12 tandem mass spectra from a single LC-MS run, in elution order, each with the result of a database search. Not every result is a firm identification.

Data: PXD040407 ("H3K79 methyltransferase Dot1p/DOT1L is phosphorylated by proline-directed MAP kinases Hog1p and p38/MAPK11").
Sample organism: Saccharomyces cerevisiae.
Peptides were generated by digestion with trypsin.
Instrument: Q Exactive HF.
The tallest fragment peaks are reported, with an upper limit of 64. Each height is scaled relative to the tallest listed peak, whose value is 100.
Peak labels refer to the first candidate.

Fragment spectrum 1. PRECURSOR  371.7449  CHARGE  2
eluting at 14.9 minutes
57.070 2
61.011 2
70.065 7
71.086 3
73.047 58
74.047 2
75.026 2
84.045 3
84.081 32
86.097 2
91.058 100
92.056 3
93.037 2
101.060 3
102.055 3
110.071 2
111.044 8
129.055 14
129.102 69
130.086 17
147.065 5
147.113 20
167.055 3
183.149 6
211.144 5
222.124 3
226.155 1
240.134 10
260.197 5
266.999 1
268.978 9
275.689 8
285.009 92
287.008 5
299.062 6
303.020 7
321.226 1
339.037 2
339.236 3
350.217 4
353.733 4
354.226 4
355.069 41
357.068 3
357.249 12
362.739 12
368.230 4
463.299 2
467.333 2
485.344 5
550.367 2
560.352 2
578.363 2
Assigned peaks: 70.065 (imm(P)), 84.081 (imm(K-NH3)), 86.097 (imm(L/I)), 129.102 (y1-H2O), 130.086 (y1-NH3), 147.113 (y1), 362.739 (parent-H2O^2), 578.363 (b6-H2O)
Ranking:
  KLLGPSK (0.60)

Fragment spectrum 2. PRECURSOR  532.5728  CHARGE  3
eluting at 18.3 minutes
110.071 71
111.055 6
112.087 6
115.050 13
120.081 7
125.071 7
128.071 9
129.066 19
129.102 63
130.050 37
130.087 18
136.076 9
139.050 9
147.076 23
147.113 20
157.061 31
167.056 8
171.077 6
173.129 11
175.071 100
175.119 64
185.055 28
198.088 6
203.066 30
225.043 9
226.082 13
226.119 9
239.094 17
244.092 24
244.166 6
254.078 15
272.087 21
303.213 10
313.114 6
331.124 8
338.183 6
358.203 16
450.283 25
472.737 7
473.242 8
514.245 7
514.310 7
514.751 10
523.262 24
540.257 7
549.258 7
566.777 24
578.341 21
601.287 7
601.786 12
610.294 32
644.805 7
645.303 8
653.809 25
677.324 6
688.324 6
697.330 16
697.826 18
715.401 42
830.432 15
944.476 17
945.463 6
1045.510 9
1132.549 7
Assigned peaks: 110.071 (imm(H)), 112.087 (imm(R-NH3)), 120.081 (imm(F)), 175.071 (a2), 175.119 (y1), 185.055 (b2-H2O), 203.066 (b2), 272.087 (b3-H2O), 303.213 (y2), 313.114 (TND-H2O internal), 331.124 (TND internal), 358.203 (y5^2), 450.283 (y3), 472.737 (y7^2), 473.242 (y7^2+i), 514.751 (y8-NH3^2), 523.262 (y8^2), 566.777 (y9^2), 578.341 (y4), 601.287 (y10-H2O^2), 601.786 (y10-NH3^2), 610.294 (y10^2), 644.805 (y11-H2O^2), 645.303 (y11-NH3^2), 653.809 (y11^2), 688.324 (y12-H2O^2), 697.330 (y12^2), 697.826 (y12^2+i), 715.401 (y5), 830.432 (y6), 944.476 (y7), 1045.510 (y8), 1132.549 (y9)
Ranking:
  DSSSSSTNDHQFKR (0.99)

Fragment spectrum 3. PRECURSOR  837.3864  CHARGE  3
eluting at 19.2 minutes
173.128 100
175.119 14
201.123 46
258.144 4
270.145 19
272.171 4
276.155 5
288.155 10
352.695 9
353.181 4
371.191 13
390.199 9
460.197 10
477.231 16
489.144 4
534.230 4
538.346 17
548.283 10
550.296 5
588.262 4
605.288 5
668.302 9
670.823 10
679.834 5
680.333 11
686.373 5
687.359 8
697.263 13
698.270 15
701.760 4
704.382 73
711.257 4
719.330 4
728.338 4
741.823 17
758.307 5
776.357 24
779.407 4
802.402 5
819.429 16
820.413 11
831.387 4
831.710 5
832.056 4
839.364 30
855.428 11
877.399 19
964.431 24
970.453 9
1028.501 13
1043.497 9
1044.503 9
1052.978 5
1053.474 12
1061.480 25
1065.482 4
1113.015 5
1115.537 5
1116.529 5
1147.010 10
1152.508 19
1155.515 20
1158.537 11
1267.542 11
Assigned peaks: 173.128 (a2), 201.123 (b2), 258.144 (y2-H2O), 270.145 (b3-H2O), 276.155 (y2), 288.155 (b3), 371.191 (b4-H2O), 390.199 (y3), 460.197 (y4-NH3), 477.231 (y4), 588.262 (y5-NH3), 605.288 (y5), 670.823 (b12-H2O^2), 679.834 (b12^2), 719.330 (y6), 776.357 (y7), 831.387 (parent-H2O^3), 831.710 (parent-NH3^3), 877.399 (y8), 964.431 (y9), 1028.501 (b9), 1052.978 (y19-NH3^2), 1053.474 (y19-NH3^2+i), 1061.480 (y19^2), 1065.482 (y10), 1115.537 (b10), 1147.010 (y21-NH3^2), 1152.508 (y11), 1155.515 (y21^2), 1267.542 (y12)
Ranking:
  SLSTPQREESKDSTSTGNQSNEK (0.90)

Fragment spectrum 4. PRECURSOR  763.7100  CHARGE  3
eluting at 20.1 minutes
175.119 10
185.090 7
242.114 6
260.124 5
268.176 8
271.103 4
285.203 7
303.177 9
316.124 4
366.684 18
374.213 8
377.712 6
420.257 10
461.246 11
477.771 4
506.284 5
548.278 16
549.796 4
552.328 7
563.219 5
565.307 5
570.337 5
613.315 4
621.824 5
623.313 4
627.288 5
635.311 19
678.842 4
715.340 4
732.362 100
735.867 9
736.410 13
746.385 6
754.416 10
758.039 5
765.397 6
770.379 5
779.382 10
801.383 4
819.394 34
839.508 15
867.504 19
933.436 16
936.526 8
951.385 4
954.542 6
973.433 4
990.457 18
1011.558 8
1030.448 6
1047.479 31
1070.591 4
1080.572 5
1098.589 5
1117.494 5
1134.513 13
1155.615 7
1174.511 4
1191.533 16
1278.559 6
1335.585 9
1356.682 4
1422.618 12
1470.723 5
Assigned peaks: 175.119 (y1), 185.090 (SP internal), 268.176 (b2-NH3), 285.203 (b2), 303.177 (y3), 316.124 (SGGN internal), 366.684 (y8^2), 374.213 (y4), 377.712 (b7^2), 461.246 (y5), 477.771 (b9^2), 506.284 (b10^2), 548.278 (y6), 549.796 (b11^2), 552.328 (b5-H2O), 570.337 (b5), 613.315 (b13-NH3^2), 621.824 (b13^2), 635.311 (y7), 678.842 (b15^2), 715.340 (y8-NH3), 732.362 (y8), 735.867 (b16^2), 736.410 (b7-H2O), 754.416 (b7), 758.039 (parent-NH3^3), 770.379 (b17-H2O^2), 779.382 (b17^2), 801.383 (y9-H2O), 819.394 (y9), 839.508 (a8), 867.504 (b8), 933.436 (y10), 936.526 (b9-H2O), 954.542 (b9), 973.433 (y11-NH3), 990.457 (y11), 1011.558 (b10), 1030.448 (y12-NH3), 1047.479 (y12), 1070.591 (a11), 1080.572 (b11-H2O), 1098.589 (b11), 1117.494 (y13-NH3), 1134.513 (y13), 1155.615 (b12), 1174.511 (y14-NH3), 1191.533 (y14), 1278.559 (y15), 1335.585 (y16), 1356.682 (b15), 1422.618 (y17), 1470.723 (b16)
Ranking:
  KRPTSPSISGSGSGGNSPSSSAGAR (0.99)

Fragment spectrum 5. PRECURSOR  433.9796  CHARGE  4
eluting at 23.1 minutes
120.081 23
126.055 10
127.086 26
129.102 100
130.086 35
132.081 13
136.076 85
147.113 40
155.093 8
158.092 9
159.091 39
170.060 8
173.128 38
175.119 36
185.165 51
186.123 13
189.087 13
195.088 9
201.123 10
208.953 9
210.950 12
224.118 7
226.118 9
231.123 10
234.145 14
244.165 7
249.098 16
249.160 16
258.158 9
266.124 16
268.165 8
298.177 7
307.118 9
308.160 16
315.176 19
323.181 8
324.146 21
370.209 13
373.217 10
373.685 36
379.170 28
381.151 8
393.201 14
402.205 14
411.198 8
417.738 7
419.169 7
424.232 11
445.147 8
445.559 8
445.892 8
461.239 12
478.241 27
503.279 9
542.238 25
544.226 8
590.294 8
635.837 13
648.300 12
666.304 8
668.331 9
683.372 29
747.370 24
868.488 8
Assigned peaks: 129.102 (y1-H2O), 130.086 (y1-NH3), 147.113 (y1), 159.091 (imm(W)), 185.165 (a2), 445.559 (y11^3), 445.892 (y11^3+i), 590.294 (y10-H2O^2), 683.372 (y6-CH4SO), 747.370 (y6), 868.488 (y8-CH4SO)
Ranking:
  LVWHQHGKPQDM[+15.9949]LK (0.60)

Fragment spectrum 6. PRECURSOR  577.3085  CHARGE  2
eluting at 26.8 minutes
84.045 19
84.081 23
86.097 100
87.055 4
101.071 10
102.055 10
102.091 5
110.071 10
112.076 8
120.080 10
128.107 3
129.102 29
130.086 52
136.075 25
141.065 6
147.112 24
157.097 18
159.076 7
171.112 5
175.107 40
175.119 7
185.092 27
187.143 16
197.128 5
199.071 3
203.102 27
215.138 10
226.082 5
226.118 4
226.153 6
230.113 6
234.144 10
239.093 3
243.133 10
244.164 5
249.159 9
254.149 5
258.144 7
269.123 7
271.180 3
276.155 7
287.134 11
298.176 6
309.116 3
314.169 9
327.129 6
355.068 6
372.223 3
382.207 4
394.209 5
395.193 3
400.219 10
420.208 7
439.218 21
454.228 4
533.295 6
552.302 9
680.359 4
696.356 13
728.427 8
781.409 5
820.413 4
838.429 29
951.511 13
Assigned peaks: 84.045 (imm(E-H2O)), 84.081 (imm(K-NH3)), 86.097 (imm(L/I)), 101.071 (imm(Q)), 102.055 (imm(E)), 129.102 (y1-H2O), 130.086 (y1-NH3), 136.075 (imm(Y)), 141.065 (GT-H2O internal), 147.112 (y1), 159.076 (GT internal), 171.112 (LG internal), 175.107 (a2), 185.092 (b2-H2O), 187.143 (TL-CO internal), 197.128 (TL-H2O internal), 203.102 (b2), 215.138 (TL internal), 230.113 (TQ internal), 258.144 (y2-H2O), 269.123 (GTQ-H2O internal), 276.155 (y2), 287.134 (GTQ internal), 298.176 (b3-H2O), 382.207 (y6-H2O^2), 400.219 (LGTQ internal), 439.218 (y3), 552.302 (y4), 680.359 (y5), 781.409 (y6), 820.413 (y7-H2O), 838.429 (y7), 951.511 (y8)
Ranking:
  TTLGTQIYEK (0.99)

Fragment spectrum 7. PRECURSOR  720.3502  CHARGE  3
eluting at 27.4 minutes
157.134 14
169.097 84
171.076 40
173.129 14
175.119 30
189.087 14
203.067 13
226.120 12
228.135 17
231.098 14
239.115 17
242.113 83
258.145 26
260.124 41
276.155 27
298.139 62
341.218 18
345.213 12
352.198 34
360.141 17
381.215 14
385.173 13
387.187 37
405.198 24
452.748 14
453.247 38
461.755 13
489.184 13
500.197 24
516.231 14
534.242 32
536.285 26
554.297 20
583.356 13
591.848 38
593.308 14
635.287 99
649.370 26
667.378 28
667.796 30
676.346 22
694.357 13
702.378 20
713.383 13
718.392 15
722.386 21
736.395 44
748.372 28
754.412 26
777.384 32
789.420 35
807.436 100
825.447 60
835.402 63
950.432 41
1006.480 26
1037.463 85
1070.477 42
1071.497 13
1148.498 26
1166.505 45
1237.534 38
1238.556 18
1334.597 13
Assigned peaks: 169.097 (AP internal), 203.067 (SD internal), 231.098 (TE internal), 239.115 (HT internal), 258.145 (y2-H2O), 276.155 (y2), 298.139 (PAE internal), 352.198 (b3), 360.141 (TEE internal), 385.173 (PAES internal), 387.187 (y3-H2O), 405.198 (y3), 452.748 (b9-H2O^2), 453.247 (b4), 461.755 (b9^2), 489.184 (TEEE internal), 500.197 (PAESD internal), 516.231 (y4-H2O), 534.242 (y4), 536.285 (b5-H2O), 554.297 (b5), 635.287 (y5), 649.370 (b6-H2O), 667.378 (b6), 667.796 (y12^2), 736.395 (b7-H2O), 748.372 (y6), 754.412 (b7), 807.436 (b8-H2O), 825.447 (b8), 835.402 (y7), 950.432 (y8), 1037.463 (y9), 1148.498 (y10-H2O), 1166.505 (y10), 1237.534 (y11), 1334.597 (y12)
Ranking:
  TLHTTLSAPAESDSITEEEK (0.99)

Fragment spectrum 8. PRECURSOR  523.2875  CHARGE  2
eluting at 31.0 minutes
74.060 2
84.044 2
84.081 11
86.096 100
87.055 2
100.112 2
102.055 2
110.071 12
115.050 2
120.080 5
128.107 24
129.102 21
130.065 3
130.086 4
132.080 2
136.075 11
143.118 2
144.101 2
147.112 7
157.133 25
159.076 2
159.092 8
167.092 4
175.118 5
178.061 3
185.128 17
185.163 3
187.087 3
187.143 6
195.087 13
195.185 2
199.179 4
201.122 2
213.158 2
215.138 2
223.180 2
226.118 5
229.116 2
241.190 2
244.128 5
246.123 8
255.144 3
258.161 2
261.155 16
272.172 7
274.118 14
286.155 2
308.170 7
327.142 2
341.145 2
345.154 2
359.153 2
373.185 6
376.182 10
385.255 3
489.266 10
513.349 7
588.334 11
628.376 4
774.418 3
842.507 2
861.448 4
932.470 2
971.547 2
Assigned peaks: 84.081 (imm(K-NH3)), 86.096 (imm(L/I)), 87.055 (imm(N)), 129.102 (y1-H2O), 130.086 (y1-NH3), 147.112 (y1), 157.133 (a2), 159.076 (AS internal), 159.092 (imm(W)), 185.128 (b2), 185.163 (VI-CO internal), 201.122 (ID-CO internal), 213.158 (VI internal), 229.116 (ID internal), 244.128 (y2-NH3), 246.123 (SW-CO internal), 261.155 (y2), 274.118 (SW internal), 286.155 (y5-NH3^2), 327.142 (ASW-H2O internal), 345.154 (ASW internal), 359.153 (y3-NH3), 373.185 (SWV internal), 376.182 (y3), 489.266 (y4), 588.334 (y5), 774.418 (y6), 861.448 (y7)
Ranking:
  LASWVIDNK (0.99)

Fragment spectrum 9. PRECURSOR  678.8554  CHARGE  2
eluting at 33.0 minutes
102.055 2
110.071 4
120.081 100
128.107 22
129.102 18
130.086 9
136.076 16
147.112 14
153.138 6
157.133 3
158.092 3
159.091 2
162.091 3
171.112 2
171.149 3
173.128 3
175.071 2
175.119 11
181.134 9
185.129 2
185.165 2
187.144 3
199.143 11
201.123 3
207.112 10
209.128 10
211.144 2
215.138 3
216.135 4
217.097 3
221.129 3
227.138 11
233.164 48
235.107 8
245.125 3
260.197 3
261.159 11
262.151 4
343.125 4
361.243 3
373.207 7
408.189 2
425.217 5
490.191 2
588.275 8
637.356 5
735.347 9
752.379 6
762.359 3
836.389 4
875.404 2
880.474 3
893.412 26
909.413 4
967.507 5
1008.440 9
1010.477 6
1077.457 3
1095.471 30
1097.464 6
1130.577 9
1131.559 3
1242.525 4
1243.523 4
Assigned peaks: 120.081 (imm(F)), 129.102 (y1-H2O), 130.086 (y1-NH3), 147.112 (y1), 233.164 (a2), 260.197 (y2), 261.159 (b2), 361.243 (y3), 735.347 (y7), 836.389 (y8)
Ranking:
  IFLFTDDSGTIK (0.99)
Likely interfering peptide: LFSDGTFYYSR/2 at m/z 678.32, with 175.119 (y1), 262.151 (y2), 588.275 (y4), 893.412 (y7), 1008.440 (y8), 1095.471 (y9)

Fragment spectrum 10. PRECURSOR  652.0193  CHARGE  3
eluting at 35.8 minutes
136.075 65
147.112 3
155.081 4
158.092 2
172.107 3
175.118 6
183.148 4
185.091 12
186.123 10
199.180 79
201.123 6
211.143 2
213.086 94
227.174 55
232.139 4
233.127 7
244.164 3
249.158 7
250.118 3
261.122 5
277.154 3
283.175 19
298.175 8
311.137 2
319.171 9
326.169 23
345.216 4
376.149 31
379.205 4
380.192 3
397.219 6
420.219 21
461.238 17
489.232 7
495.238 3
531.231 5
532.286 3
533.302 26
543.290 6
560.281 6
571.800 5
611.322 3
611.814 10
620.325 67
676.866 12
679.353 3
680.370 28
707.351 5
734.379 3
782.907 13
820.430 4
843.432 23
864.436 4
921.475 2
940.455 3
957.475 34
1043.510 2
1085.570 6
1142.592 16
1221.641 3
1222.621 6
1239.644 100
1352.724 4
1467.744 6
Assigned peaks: 136.075 (imm(Y)), 155.081 (PG internal), 158.092 (y1-NH3), 175.118 (y1), 183.148 (IP-CO internal), 185.091 (PD-CO internal), 186.123 (GK internal), 199.180 (a2), 211.143 (IP internal), 213.086 (PD internal), 227.174 (b2), 232.139 (y2), 233.127 (YP-CO internal), 249.158 (LY-CO internal), 261.122 (YP internal), 277.154 (LY internal), 283.175 (PGK internal), 311.137 (YF internal), 319.171 (y3), 326.169 (PDI internal), 376.149 (YPD internal), 397.219 (PGKN internal), 420.219 (y4), 489.232 (LYPD internal), 533.302 (y5), 543.290 (y9^2), 560.281 (PGKNY internal), 571.800 (y10^2), 611.322 (y11-H2O^2), 611.814 (y11-NH3^2), 620.325 (y11^2), 676.866 (y12^2), 680.370 (y6), 707.351 (PGKNYF internal), 734.379 (y13^2), 782.907 (y14^2), 843.432 (y7), 864.436 (y15^2), 940.455 (y8-NH3), 957.475 (y8), 1085.570 (y9), 1142.592 (y10), 1221.641 (y11-H2O), 1222.621 (y11-NH3), 1239.644 (y11), 1352.724 (y12), 1467.744 (y13)
Ranking:
  ILYPDIPGKNYFLTSGR (0.99)

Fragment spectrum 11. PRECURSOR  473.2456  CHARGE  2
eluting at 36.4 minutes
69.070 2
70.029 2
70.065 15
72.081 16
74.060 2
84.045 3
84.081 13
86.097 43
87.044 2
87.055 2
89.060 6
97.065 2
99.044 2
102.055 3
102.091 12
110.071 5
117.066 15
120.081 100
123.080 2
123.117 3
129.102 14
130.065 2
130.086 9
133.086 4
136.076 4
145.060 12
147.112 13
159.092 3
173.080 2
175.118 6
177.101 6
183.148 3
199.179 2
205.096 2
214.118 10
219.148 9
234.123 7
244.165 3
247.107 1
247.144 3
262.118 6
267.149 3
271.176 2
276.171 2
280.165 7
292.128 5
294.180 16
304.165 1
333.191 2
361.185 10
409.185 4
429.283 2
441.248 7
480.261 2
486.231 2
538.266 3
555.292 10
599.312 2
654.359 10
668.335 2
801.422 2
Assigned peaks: 72.081 (imm(V)), 84.081 (imm(K-NH3)), 87.055 (imm(N)), 117.066 (a2), 120.081 (imm(F)), 129.102 (y1-H2O), 130.086 (y1-NH3), 145.060 (b2), 147.112 (y1), 177.101 (GF-CO internal), 205.096 (GF internal), 214.118 (VN internal), 219.148 (FV-CO internal), 234.123 (NF-CO internal), 247.144 (FV internal), 262.118 (NF internal), 276.171 (y2-H2O), 292.128 (b3), 294.180 (y2), 304.165 (GFV internal), 361.185 (FVN internal), 409.185 (NFF internal), 441.248 (y3), 538.266 (y4-NH3), 555.292 (y4), 654.359 (y5), 801.422 (y6)
Ranking:
  SGFVNFFK (0.99)

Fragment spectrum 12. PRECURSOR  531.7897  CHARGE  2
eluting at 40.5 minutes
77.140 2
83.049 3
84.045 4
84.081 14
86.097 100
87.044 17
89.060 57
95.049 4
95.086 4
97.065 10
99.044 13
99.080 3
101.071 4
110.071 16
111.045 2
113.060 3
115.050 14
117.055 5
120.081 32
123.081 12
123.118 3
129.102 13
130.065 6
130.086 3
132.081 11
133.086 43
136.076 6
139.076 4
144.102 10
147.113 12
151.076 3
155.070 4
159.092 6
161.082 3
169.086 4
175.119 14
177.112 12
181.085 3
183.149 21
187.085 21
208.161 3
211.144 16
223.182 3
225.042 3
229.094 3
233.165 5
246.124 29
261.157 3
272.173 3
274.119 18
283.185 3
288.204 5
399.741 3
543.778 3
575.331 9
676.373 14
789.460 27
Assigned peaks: 86.097 (imm(L/I)), 159.092 (imm(W)), 175.119 (y1), 246.124 (a2), 274.119 (b2), 575.331 (y4), 676.373 (y5), 789.460 (y6)
Ranking:
  SWLTWITR (0.95)